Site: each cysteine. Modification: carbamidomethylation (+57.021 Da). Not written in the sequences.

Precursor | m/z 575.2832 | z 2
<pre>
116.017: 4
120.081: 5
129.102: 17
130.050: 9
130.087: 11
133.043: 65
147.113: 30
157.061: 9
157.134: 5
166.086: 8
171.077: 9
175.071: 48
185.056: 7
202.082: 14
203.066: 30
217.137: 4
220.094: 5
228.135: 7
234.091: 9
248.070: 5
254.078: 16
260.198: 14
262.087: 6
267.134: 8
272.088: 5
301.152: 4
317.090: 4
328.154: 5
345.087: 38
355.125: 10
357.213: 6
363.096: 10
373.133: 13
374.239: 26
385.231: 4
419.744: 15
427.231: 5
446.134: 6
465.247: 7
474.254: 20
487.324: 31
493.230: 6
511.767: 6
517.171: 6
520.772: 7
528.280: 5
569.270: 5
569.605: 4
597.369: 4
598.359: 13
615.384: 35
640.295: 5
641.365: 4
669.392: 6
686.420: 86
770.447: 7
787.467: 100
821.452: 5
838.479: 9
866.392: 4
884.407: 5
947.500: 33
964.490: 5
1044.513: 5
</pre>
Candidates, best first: {"DSCTAQLNIK": 0.99}
Formula: C46H80N14O18S | Calculated monoisotopic mass: 1148.5496 Da | Precursor error: +2.0 ppm | Source protein: Titin (Ttn, A2ASS6) | Residues whose order the peaks leave open: D1-S2
Fragment annotation: 147.113 y1, 260.198 y2, 374.239 y3, 487.324 y4, 615.384 y5, 686.420 y6, 787.467 y7, 947.500 y8, 474.254 y8^2+, 203.066 b2, 363.096 b3, 129.102 y1-H2O, 130.087 y1-NH3, 357.213 y3-NH3, 598.359 y5-NH3, 669.392 y6-NH3, 770.447 y7-NH3, 385.231 y7-H2O^2+, 465.247 y8-H2O^2+, 185.056 b2-H2O, 345.087 b3-H2O, 446.134 b4-H2O, 517.171 b5-H2O, 175.071 a2, 228.135 internal LN, 234.091 internal CT-CO, 248.070 internal SC, 262.087 internal CT, 301.152 internal TAQ, 427.231 internal AQLN, 133.043 imm C(cam)

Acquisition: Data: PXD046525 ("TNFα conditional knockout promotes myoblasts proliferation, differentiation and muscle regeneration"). organism=Mus musculus. The digest was prepared with trypsin. Instrument used: Orbitrap Exploris 480. Fragmentation used: HCD.